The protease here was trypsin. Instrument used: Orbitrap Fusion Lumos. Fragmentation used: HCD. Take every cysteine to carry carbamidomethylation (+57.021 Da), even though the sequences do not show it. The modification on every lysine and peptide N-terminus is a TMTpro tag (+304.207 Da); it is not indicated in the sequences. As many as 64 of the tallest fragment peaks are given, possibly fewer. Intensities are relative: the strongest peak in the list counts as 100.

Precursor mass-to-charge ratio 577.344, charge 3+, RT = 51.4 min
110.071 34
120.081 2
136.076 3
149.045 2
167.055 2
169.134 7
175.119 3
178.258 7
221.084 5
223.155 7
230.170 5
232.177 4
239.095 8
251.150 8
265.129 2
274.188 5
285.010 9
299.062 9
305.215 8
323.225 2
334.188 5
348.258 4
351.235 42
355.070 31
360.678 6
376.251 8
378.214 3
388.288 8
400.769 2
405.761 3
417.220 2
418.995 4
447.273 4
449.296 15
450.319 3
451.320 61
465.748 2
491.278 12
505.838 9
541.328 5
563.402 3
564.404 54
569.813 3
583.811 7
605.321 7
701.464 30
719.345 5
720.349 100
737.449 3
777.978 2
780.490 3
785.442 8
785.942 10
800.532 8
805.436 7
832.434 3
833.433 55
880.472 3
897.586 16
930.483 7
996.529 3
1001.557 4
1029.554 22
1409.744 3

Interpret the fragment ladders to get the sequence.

The neutral mass calculated from the precursor m/z 577.344 and charge 3+ is 1729.010 Da.

The y series goes from the C-terminus, and its starting value is water plus a proton (19.018):
y1 451.320: +432.302 = K(+304.21)
y2 564.404: +113.084 = L/I
y3 701.464: +137.060 = H
y4 800.532: +99.068 = V
y5 897.586: +97.054 = P
Subtracting the last y ion from MH+: 832.43 = a gap, left open

Reading the b ions from the N-terminus, with a proton (1.007) as the start:
b1 376.251: +375.244 = A with the terminal +304.21
b2 491.278: +115.027 = D
b3 605.321: +114.043 = N
b4 720.349: +115.028 = D
b5 833.433: +113.084 = L/I
b6 930.483: +97.050 = P
b7 1029.554: +99.071 = V
Taking water and the last b ion from MH+ leaves 682.45 = a gap, left open

The match is ADNDLPVHLK (calculated mass 1729.002 Da). These steps cannot tell L from I.

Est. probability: 0.99
Annotated peaks: y1 at 451.320; y2 at 564.404; y3 at 701.464; y3++ at 351.235; y4 at 800.532; y4++ at 400.769; y5 at 897.586; y5++ at 449.296; y6++ at 505.838; b1 at 376.251; b2 at 491.278; b3 at 605.321; b4 at 720.349; b5 at 833.433; b6 at 930.483; b7 at 1029.554; b8++ at 583.811; a1 at 348.258; a5 at 805.436; a7 at 1001.557; internal HL-CO at 223.155; internal HL at 251.150; internal PVH at 334.188; internal LPVH at 447.273; imm H at 110.071; whole tag at 305.215